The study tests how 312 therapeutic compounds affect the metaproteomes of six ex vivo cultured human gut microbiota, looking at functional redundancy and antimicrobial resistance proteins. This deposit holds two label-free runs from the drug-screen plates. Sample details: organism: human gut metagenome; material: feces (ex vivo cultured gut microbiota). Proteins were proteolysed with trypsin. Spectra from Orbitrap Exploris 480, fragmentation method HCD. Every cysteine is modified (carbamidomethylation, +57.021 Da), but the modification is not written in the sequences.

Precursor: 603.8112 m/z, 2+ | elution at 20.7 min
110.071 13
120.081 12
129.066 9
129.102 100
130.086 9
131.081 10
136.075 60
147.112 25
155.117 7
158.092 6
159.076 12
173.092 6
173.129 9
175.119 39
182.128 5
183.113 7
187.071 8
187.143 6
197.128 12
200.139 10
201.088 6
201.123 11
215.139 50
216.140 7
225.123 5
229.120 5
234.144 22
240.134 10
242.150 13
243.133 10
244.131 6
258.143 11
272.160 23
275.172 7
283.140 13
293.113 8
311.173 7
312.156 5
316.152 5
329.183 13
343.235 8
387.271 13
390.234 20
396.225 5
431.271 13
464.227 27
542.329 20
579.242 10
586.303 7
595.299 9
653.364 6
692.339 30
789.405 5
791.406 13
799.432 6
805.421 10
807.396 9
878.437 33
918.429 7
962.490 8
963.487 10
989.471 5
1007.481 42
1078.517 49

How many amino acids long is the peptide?
11 residues long.

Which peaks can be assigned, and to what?
175.119 -> y1 +R, 464.227 -> y4 +SMA, 692.339 -> y6 +ID, 791.406 -> y7 +V, 878.437 -> y8 +S, 1007.481 -> y9 +E, 1078.517 -> y10 +A, 200.139 -> b2 +KA, 329.183 -> b3 +E, 258.143 -> b5^2+ +SV, 158.092 -> y1-17, 989.471 -> y9-18, 182.128 -> b2-18, 183.113 -> b2-17, 311.173 -> b3-18, 312.156 -> b3-17, 595.299 -> precursor-17^2+, 316.152 -> int ESV

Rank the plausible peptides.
{"KAESVIDSMAR": 0.99}

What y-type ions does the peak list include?
y1, y4, y6, y7, y8, y9 and y10.

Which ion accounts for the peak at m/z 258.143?
For m/z 258.143, the assignment is b5^2+: the first 5 residues (KAESV), charge 2+.